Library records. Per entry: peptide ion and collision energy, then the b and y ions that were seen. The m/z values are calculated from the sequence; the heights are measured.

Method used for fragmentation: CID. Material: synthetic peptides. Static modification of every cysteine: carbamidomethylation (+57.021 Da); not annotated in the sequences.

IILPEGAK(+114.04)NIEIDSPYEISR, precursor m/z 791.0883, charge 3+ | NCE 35
* 227.175 -> 19 "b2"
* 262.151 -> 7 "y2"
* 340.259 -> 67 "b3"
* 375.235 -> 11 "y3"
* 382.701 -> 16 "y6²⁺"
* 426.217 -> 10 "y7²⁺"
* 437.312 -> 2 "b4"
* 468.779 -> 7 "b8²⁺"
* 483.730 -> 2 "y8²⁺"
* 504.278 -> 10 "y4"
* 525.801 -> 7 "b9²⁺"
* 540.272 -> 10 "y9²⁺"
* 566.355 -> 7 "b5"
* 582.343 -> 14 "b10²⁺"
* 604.793 -> 7 "y10²⁺"
* 623.376 -> 4 "b6"
* 646.864 -> 46 "b11²⁺"
* 661.335 -> 11 "y11²⁺"
* 667.341 -> 11 "y5"
* 694.413 -> 22 "b7"
* 703.406 -> 17 "b12²⁺"
* 718.357 -> 8 "y12²⁺"
* 760.920 -> 52 "b13²⁺"
* 764.394 -> 100 "y6"
* 804.436 -> 6 "b14²⁺"
* 839.426 -> 16 "y13²⁺"
* 851.426 -> 81 "y7"
* 852.962 -> 43 "b15²⁺"
* 874.944 -> 4 "y14²⁺"
* 903.455 -> 25 "y15²⁺"
* 934.494 -> 5 "b16²⁺"
* 936.551 -> 12 "b8"
* 966.453 -> 94 "y8"
* 967.976 -> 60 "y16²⁺"
* 999.015 -> 6 "b17²⁺"
* 1050.594 -> 8 "b9"
* 1055.557 -> 13 "b18²⁺"
* 1079.537 -> 55 "y9"
* 1099.073 -> 6 "b19²⁺"
* 1129.587 -> 7 "y19²⁺"
* 1163.678 -> 8 "b10"
* 1208.579 -> 28 "y10"
* 1292.721 -> 8 "b11"
* 1321.663 -> 2 "y11"
* 1405.805 -> 1 "b12"
* 1435.706 -> 4 "y12"
* 1607.864 -> 1 "b14"

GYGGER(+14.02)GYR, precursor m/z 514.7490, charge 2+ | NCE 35
* 175.119 -> 22 "y1"
* 221.092 -> 13 "b2"
* 278.114 -> 5 "b3"
* 283.164 -> 100 "y4²⁺"
* 335.135 -> 2 "b4"
* 338.182 -> 6 "y2"
* 347.685 -> 3 "y5²⁺"
* 376.196 -> 13 "y6²⁺"
* 395.204 -> 39 "y3"
* 404.707 -> 22 "y7²⁺"
* 427.693 -> 1 "b8²⁺"
* 464.178 -> 5 "b5"
* 486.238 -> 52 "y8²⁺"
* 565.320 -> 9 "y4"
* 634.294 -> 14 "b6"
* 691.316 -> 8 "b7"
* 808.406 -> 3 "y7"
* 854.379 -> 51 "b8"

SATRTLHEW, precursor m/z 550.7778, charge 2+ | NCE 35
* 205.097 -> 2 "y1"
* 315.682 -> 26 "b6²⁺"
* 334.140 -> 3 "y2"
* 384.212 -> 36 "b7²⁺"
* 416.225 -> 3 "b4"
* 448.733 -> 100 "b8²⁺"
* 471.199 -> 12 "y3"
* 471.743 -> 3 "y7²⁺"
* 507.262 -> 1 "y8²⁺"
* 517.273 -> 2 "b5"
* 630.357 -> 18 "b6"
* 685.330 -> 2 "y5"
* 767.416 -> 48 "b7"
* 896.458 -> 6 "b8"
* 942.479 -> 2 "y7"

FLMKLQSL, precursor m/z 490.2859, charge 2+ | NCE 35
* 219.134 -> 12 "y2"
* 261.160 -> 34 "b2"
* 347.193 -> 5 "y3"
* 360.210 -> 2 "y6²⁺"
* 381.223 -> 1 "b6²⁺"
* 392.200 -> 5 "b3"
* 416.752 -> 4 "y7²⁺"
* 424.739 -> 24 "b7²⁺"
* 460.277 -> 4 "y4"
* 520.295 -> 3 "b4"
* 588.372 -> 15 "y5"
* 633.379 -> 3 "b5"
* 719.412 -> 100 "y6"
* 761.438 -> 19 "b6"
* 832.496 -> 3 "y7"
* 848.470 -> 14 "b7"

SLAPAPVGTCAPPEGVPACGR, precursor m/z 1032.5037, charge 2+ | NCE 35
* 392.171 -> 1 "y3"
* 440.250 -> 2 "b5"
* 560.261 -> 41 "y5"
* 636.372 -> 4 "b7"
* 659.329 -> 1 "y6"
* 716.351 -> 10 "y7"
* 794.441 -> 1 "b9"
* 812.882 -> 34 "y16²⁺"
* 845.393 -> 2 "y8"
* 848.401 -> 1 "y17²⁺"
* 896.927 -> 100 "y18²⁺"
* 932.446 -> 41 "y19²⁺"
* 942.446 -> 3 "y9"
* 954.471 -> 3 "b10"
* 988.988 -> 2 "y20²⁺"
* 1039.499 -> 16 "y10"
* 1110.536 -> 6 "y11"
* 1122.561 -> 1 "b12"
* 1270.567 -> 4 "y12"
* 1348.657 -> 4 "b14"
* 1371.614 -> 3 "y13"
* 1428.636 -> 15 "y14"
* 1504.746 -> 23 "b16"
* 1624.757 -> 6 "y16"
* 1672.836 -> 1 "b18"

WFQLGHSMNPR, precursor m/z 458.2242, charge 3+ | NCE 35
* 175.119 -> 1 "y1"
* 272.172 -> 3 "y2"
* 334.155 -> 16 "b2"
* 371.177 -> 15 "y6²⁺"
* 385.193 -> 4 "b6²⁺"
* 386.215 -> 9 "y3"
* 399.687 -> 15 "y7²⁺"
* 456.229 -> 3 "y8²⁺"
* 494.229 -> 1 "b8²⁺"
* 517.255 -> 7 "y4"
* 520.259 -> 91 "y9²⁺"
* 575.298 -> 1 "b4"
* 593.793 -> 100 "y10²⁺"
* 599.777 -> 3 "b10²⁺"
* 604.287 -> 21 "y5"
* 769.378 -> 3 "b6"

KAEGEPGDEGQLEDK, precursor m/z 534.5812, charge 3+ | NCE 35
* 200.139 -> 2 "b2"
* 258.127 -> 1 "b5²⁺"
* 262.140 -> 32 "y2"
* 306.653 -> 1 "b6²⁺"
* 316.666 -> 3 "y5²⁺"
* 329.182 -> 10 "b3"
* 335.164 -> 5 "b7²⁺"
* 345.177 -> 15 "y6²⁺"
* 386.203 -> 2 "b4"
* 391.182 -> 39 "y3"
* 392.677 -> 38 "b8²⁺"
* 409.698 -> 21 "y7²⁺"
* 457.199 -> 89 "b9²⁺"
* 467.212 -> 17 "y8²⁺"
* 485.709 -> 20 "b10²⁺"
* 504.266 -> 59 "y4"
* 515.246 -> 100 "b5"
* 544.249 -> 51 "y10²⁺"
* 549.739 -> 26 "b11²⁺"
* 606.281 -> 33 "b12²⁺"
* 608.770 -> 5 "y11²⁺"
* 632.325 -> 17 "y5"
* 637.281 -> 5 "y12²⁺"
* 669.320 -> 15 "b7"
* 670.802 -> 45 "b13²⁺"
* 689.346 -> 86 "y6"
* 701.802 -> 12 "y13²⁺"
* 728.315 -> 31 "b14²⁺"
* 784.347 -> 26 "b8"
* 818.389 -> 27 "y7"
* 913.390 -> 12 "b9"
* 933.416 -> 5 "y8"
* 970.411 -> 2 "b10"
* 990.437 -> 2 "y9"
* 1098.470 -> 2 "b11"

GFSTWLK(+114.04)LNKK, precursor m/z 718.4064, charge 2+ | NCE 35
* 205.097 -> 2 "b2"
* 275.208 -> 10 "y2"
* 292.129 -> 5 "b3"
* 372.740 -> 7 "y5²⁺"
* 389.251 -> 25 "y3"
* 393.177 -> 4 "b4"
* 429.282 -> 7 "y6²⁺"
* 467.743 -> 6 "b7²⁺"
* 502.335 -> 34 "y4"
* 522.322 -> 16 "y7²⁺"
* 572.846 -> 39 "y8²⁺"
* 579.256 -> 9 "b5"
* 581.306 -> 23 "b9²⁺"
* 616.362 -> 63 "y9²⁺"
* 645.354 -> 19 "b10²⁺"
* 689.896 -> 100 "y10²⁺"
* 692.340 -> 26 "b6"
* 744.473 -> 44 "y5"
* 857.557 -> 43 "y6"
* 934.478 -> 29 "b7"
* 1043.636 -> 35 "y7"
* 1047.562 -> 16 "b8"
* 1144.684 -> 12 "y8"
* 1161.605 -> 15 "b9"
* 1231.716 -> 10 "y9"
* 1289.700 -> 13 "b10"

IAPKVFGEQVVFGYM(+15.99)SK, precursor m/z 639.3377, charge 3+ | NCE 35
* 185.128 -> 1 "b2"
* 234.145 -> 2 "y2"
* 272.625 -> 1 "y4²⁺"
* 282.181 -> 1 "b3"
* 301.136 -> 1 "y5²⁺"
* 357.221 -> 2 "b7²⁺"
* 374.670 -> 6 "y6²⁺"
* 381.180 -> 3 "y3"
* 410.276 -> 2 "b4"
* 421.742 -> 2 "b8²⁺"
* 424.205 -> 7 "y7²⁺"
* 473.739 -> 5 "y8²⁺"
* 485.771 -> 14 "b9²⁺"
* 509.345 -> 3 "b5"
* 535.306 -> 56 "b10²⁺"
* 537.768 -> 3 "y9²⁺"
* 544.244 -> 16 "y4"
* 584.840 -> 100 "b11²⁺"
* 601.265 -> 49 "y5"
* 602.289 -> 20 "y10²⁺"
* 630.800 -> 29 "y11²⁺"
* 656.413 -> 4 "b6"
* 658.374 -> 18 "b12²⁺"
* 686.885 -> 15 "b13²⁺"
* 704.334 -> 2 "y12²⁺"
* 713.434 -> 10 "b7"
* 748.333 -> 65 "y6"
* 753.869 -> 3 "y13²⁺"
* 768.417 -> 4 "b14²⁺"
* 817.916 -> 2 "y14²⁺"
* 841.934 -> 6 "b15²⁺"
* 842.477 -> 10 "b8"
* 847.402 -> 27 "y7"
* 866.442 -> 19 "y15²⁺"
* 885.450 -> 11 "b16²⁺"
* 901.961 -> 8 "y16²⁺"
* 946.470 -> 4 "y8"
* 970.536 -> 7 "b9"
* 1069.604 -> 8 "b10"
* 1168.672 -> 2 "b11"

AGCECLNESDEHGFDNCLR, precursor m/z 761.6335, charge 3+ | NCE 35
* 289.096 -> 9 "b3"
* 418.139 -> 6 "b4"
* 448.234 -> 1 "y3"
* 509.730 -> 7 "y8²⁺"
* 562.277 -> 12 "y4"
* 574.251 -> 13 "y9²⁺"
* 578.170 -> 5 "b5"
* 631.765 -> 13 "y10²⁺"
* 675.281 -> 33 "y11²⁺"
* 677.304 -> 7 "y5"
* 691.254 -> 11 "b6"
* 701.754 -> 3 "b12²⁺"
* 730.264 -> 6 "b13²⁺"
* 739.802 -> 23 "y12²⁺"
* 796.823 -> 80 "y13²⁺"
* 805.297 -> 3 "b7"
* 824.372 -> 3 "y6"
* 853.365 -> 51 "y14²⁺"
* 861.312 -> 5 "b15²⁺"
* 881.393 -> 12 "y7"
* 918.333 -> 2 "b16²⁺"
* 933.381 -> 100 "y15²⁺"
* 934.339 -> 35 "b8"
* 998.349 -> 80 "b17²⁺"
* 1018.452 -> 3 "y8"
* 1021.371 -> 2 "b9"
* 1077.917 -> 7 "y17²⁺"
* 1106.428 -> 2 "y18²⁺"
* 1136.398 -> 6 "b10"
* 1147.495 -> 3 "y9"